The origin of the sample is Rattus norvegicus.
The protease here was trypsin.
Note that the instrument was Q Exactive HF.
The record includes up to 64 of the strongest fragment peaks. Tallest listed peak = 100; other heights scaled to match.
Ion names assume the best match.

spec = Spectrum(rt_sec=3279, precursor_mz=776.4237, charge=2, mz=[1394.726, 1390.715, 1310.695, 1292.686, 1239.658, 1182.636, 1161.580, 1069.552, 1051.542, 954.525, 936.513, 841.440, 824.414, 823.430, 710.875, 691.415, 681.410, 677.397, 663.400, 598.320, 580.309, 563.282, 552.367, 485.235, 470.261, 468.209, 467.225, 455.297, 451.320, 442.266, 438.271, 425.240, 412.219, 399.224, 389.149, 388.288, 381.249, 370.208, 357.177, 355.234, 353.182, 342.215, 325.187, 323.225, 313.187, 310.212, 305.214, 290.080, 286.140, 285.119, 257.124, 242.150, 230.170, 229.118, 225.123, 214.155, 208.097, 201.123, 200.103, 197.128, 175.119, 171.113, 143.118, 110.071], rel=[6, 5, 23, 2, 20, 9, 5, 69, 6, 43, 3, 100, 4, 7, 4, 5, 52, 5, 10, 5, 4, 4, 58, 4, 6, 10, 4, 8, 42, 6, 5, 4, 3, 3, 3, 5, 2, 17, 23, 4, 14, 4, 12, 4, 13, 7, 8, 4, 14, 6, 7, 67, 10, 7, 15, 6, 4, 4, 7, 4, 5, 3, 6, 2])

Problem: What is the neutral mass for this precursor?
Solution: 1550.833 Da. Working: subtract the proton mass 1.00728 from the m/z, then multiply by 2.

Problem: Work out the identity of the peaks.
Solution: 451.320 = y1 +K(tmtpro), 552.367 = y2 +T, 681.410 = y3 +E, 841.440 = y4 +C(cam), 954.525 = y5 +L, 1069.552 = y6 +D, 1182.636 = y7 +I, 1239.658 = y8 +G, 1310.695 = y9 +A, 242.150 = b2 +LQ, 313.187 = b3 +A, 370.208 = b4 +G, 598.320 = b6 +ID, 663.400 = y3-H2O, 823.430 = y4-H2O, 824.414 = y4-NH3, 936.513 = y5-H2O, 1051.542 = y6-H2O, 1292.686 = y9-H2O, 710.875 = y10-H2O++, 225.123 = b2-NH3, 353.182 = b4-NH3, 580.309 = b6-H2O, 214.155 = a2, 342.215 = a4, 143.118 = int. GI-CO, 171.113 = int. GI, 200.103 = int. QA, 201.123 = int. ID-CO, 229.118 = int. ID, 257.124 = int. QAG, 286.140 = int. GID, 290.080 = int. C(cam)E, 357.177 = int. AGID, 389.149 = int. DLC(cam), 399.224 = int. GIDL, 305.214 = whole tag

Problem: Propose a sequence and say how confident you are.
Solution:
#1 LQAGIDLC(cam)ETK(tmtpro), 0.99

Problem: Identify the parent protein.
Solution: Isoaspartyl peptidase/L-asparaginase (Asrgl1, Q8VI04), residues 316 to 326.

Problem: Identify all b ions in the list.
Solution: b2, b3, b4 and b6.